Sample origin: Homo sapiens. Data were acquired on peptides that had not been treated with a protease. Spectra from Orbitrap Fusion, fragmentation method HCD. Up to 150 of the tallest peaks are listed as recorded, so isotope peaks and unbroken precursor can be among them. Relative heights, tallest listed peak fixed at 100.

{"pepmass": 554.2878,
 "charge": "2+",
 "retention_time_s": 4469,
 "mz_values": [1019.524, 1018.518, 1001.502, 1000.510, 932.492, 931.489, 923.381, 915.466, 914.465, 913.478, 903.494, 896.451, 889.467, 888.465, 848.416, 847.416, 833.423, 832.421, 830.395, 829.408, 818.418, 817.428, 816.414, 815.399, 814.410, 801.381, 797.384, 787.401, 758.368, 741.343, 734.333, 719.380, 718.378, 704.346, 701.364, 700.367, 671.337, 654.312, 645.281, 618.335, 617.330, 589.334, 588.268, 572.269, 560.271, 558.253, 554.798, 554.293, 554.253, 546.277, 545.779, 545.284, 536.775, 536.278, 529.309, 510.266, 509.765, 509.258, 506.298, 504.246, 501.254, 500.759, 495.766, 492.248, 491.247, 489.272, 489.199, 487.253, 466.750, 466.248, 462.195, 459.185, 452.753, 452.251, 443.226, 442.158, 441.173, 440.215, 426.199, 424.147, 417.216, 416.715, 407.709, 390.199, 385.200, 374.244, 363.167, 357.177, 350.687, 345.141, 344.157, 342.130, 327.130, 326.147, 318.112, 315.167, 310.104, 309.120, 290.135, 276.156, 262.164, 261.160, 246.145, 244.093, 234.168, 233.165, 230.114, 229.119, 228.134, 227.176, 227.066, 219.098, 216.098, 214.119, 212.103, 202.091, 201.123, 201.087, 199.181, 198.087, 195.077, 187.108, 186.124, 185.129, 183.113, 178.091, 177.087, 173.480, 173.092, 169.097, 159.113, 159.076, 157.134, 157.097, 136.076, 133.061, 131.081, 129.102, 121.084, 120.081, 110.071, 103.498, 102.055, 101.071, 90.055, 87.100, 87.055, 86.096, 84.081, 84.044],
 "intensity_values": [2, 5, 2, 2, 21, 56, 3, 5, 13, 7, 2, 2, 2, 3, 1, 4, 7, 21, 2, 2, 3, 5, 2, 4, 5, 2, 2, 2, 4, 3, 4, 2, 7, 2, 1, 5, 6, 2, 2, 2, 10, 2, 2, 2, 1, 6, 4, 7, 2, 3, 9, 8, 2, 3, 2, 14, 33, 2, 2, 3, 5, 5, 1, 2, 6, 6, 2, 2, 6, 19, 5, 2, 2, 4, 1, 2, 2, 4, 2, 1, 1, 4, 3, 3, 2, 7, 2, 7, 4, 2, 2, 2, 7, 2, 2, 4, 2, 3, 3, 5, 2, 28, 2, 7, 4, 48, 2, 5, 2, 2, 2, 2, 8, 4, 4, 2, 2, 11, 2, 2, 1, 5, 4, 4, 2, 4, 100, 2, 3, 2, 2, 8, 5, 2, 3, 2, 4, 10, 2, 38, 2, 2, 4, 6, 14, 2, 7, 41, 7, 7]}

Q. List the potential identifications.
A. FILDQTNVSA
Chance of being right: 0.99

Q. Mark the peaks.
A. 90.055 y1, 177.087 y2, 276.156 y3, 390.199 y4, 491.247 y5, 734.333 y7, 847.416 y8, 261.160 b2, 374.244 b3, 489.272 b4, 617.330 b5, 718.378 b6, 832.421 b7, 931.489 b8, 1018.518 b9, 159.076 y2-18, 829.408 y8-18, 830.395 y8-17, 700.367 b6-18, 814.410 b7-18, 815.399 b7-17, 913.478 b8-18, 914.465 b8-17, 1000.510 b9-18, 233.165 a2, 589.334 a5, 903.494 a8, 545.284 p-18^2, 545.779 p-17^2, 159.113 VS-28 internal, 169.097 VS-18 internal, 186.124 NV-28 internal, 187.108 VS internal, 198.087 TN-18 internal, 199.181 IL-28 internal, 201.123 LD-28 internal, 212.103 QT-18 internal, 214.119 NV internal, 216.098 TN internal, 227.176 IL internal, 229.119 LD internal, 230.114 QT internal, 244.093 DQ internal, 315.167 TNV internal, 326.147 QTN-18 internal, 327.130 DQT-18 internal, 344.157 QTN internal, 345.141 DQT internal, 357.177 LDQ internal, 443.226 QTNV internal, 459.185 DQTN internal, 84.044 imm Q-17, 86.096 imm L/I, 87.055 imm N, 101.071 imm Q, 120.081 imm F, 87.100 imm L/I isotope, 121.084 imm F isotope, 178.091 y2 isotope, 234.168 a2 isotope, 262.164 b2 isotope, 492.248 y5 isotope, 546.277 p-17^2 isotope, 618.335 b5 isotope, 701.364 b6-18 isotope, 719.380 b6 isotope, 833.423 b7 isotope, 848.416 y8 isotope, 915.466 b8-17 isotope, 932.492 b8 isotope, 1019.524 b9 isotope

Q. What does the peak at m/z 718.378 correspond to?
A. What appears at m/z 718.378 is b6, namely the first 6 residues (FILDQT), charge 1+.

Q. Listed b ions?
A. b2, b3, b4, b5, b6, b7, b8 and b9.